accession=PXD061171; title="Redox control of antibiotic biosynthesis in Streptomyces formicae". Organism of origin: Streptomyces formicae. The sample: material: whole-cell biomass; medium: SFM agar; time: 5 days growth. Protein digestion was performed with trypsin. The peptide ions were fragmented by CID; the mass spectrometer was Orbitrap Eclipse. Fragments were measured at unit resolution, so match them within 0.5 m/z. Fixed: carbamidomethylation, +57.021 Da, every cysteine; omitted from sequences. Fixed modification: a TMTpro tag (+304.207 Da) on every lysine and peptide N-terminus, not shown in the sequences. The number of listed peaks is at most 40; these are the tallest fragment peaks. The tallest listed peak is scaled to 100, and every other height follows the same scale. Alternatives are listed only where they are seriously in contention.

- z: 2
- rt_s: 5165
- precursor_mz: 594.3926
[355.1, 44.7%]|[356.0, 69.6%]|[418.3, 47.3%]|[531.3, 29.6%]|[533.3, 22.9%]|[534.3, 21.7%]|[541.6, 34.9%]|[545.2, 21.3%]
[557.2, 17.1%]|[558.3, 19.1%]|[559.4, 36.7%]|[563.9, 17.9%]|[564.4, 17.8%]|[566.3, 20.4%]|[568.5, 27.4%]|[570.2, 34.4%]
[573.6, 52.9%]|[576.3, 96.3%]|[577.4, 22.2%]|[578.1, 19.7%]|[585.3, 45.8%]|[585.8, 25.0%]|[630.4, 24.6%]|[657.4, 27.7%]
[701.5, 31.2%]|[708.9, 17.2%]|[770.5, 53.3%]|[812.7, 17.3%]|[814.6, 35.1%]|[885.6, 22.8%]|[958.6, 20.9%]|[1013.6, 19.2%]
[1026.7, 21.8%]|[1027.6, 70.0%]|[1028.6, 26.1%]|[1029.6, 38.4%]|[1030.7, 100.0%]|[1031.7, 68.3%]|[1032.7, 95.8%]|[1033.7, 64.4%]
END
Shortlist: {"LLVALAQR": 0.99}
Chemical formula: C48[13C]7H99N13[15N]2O13; Share of listed intensity explained: 24%; Bonds covered: 7 of 7; Protein: Transcriptional regulator, TetR family (KY5_5562c, A0A291QFK3); Residues: 100-107; Measured neutral mass: 1186.771 Da; Order not shown by the fragments: none
Fragment annotation: 418.3: b1, 531.3: b2, 558.3: y5, 585.3: p-H2O(2+), 630.4: b3, 657.4: y6, 701.5: b4, 770.5: y7, 814.6: b5, 885.6: b6, 1013.6: b7